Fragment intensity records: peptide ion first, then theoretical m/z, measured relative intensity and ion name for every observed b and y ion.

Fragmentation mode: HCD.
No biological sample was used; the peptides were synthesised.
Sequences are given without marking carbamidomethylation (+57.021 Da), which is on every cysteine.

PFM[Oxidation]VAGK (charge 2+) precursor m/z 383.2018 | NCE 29
147.113 [209] [y1]
204.134 [305] [y2]
245.128 [324] [b2]
275.171 [319] [y3]
334.675 [58] [y6²⁺]
374.240 [311] [y4]
392.164 [372] [b3]
491.232 [166] [b4]
521.275 [593] [y5]
562.269 [66] [b5]
619.291 [24] [b6]
668.344 [999] [y6]

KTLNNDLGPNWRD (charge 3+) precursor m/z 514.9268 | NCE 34
134.045 [34] [y1]
229.142 [12] [b4²⁺]
230.150 [53] [b2]
286.164 [42] [b5²⁺]
290.146 [70] [y2]
295.638 [8] [y4²⁺]
343.234 [105] [b3]
343.677 [165] [b6²⁺]
344.164 [718] [y5²⁺]
372.675 [178] [y6²⁺]
428.730 [8] [b8²⁺]
429.217 [20] [y7²⁺]
457.277 [73] [b4]
476.225 [260] [y3]
571.320 [109] [b5]
590.268 [479] [y4]
686.347 [999] [b6]
687.321 [829] [y5]
744.342 [967] [y6]
799.431 [41] [b7]
856.452 [49] [b8]
857.426 [91] [y7]
972.453 [6] [y8]

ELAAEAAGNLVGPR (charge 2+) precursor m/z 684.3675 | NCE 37
175.119 [227] [y1]
243.134 [542] [b2]
272.172 [88] [y2]
314.171 [337] [b3]
329.193 [380] [y3]
385.208 [57] [b4]
428.262 [139] [y4]
514.251 [65] [b5]
541.346 [71] [y5]
585.288 [38] [b6]
655.389 [78] [y6]
712.410 [670] [y7]
783.447 [858] [y8]
854.484 [999] [y9]
983.527 [618] [y10]
1054.564 [503] [y11]
1125.601 [381] [y12]